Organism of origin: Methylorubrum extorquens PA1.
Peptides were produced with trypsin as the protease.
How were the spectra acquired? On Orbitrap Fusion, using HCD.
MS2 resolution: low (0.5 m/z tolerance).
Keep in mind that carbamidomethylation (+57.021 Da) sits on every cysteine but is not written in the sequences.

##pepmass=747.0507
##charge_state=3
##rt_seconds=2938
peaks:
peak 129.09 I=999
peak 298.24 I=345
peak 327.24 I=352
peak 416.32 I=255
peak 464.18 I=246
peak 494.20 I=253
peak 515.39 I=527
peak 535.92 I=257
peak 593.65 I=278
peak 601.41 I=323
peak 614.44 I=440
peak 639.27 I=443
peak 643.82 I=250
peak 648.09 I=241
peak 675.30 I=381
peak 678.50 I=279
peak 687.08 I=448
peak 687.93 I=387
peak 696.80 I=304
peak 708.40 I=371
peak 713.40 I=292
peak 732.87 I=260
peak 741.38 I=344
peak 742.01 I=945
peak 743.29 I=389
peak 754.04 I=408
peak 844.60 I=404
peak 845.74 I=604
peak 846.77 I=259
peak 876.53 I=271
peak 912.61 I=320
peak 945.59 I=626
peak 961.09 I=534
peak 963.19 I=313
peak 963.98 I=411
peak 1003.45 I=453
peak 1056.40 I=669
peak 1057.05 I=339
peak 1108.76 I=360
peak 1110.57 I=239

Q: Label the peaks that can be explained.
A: 515.39 -> y4 | 614.44 -> y5 +V | 844.60 -> y7 +TE | 945.59 -> y8 +T | 1108.76 -> y9 +Y | 963.19 -> y17^2 | 1056.40 -> y18^2 +W | 1003.45 -> b9 | 648.09 -> b11^2 +KY | 298.24 -> b2-NH3 | 416.32 -> y3 or b3 | 912.61 -> y16^2 or b16^2 | 741.38 -> prec-H2O^3

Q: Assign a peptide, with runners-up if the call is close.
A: KWTDQSGAEKYTTEVVLQR, 0.99

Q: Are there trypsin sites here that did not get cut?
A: The number of missed sites is 2: after K1 and K10.

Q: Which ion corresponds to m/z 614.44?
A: For m/z 614.44, the assignment is y5: the last 5 residues (VVLQR), charge 1+.

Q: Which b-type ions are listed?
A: b9 and b11.

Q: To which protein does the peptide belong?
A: Single-stranded DNA-binding protein (ssb, A0A2N9AS97), residues 88 to 106 (not unique: other genes encoding it, 1).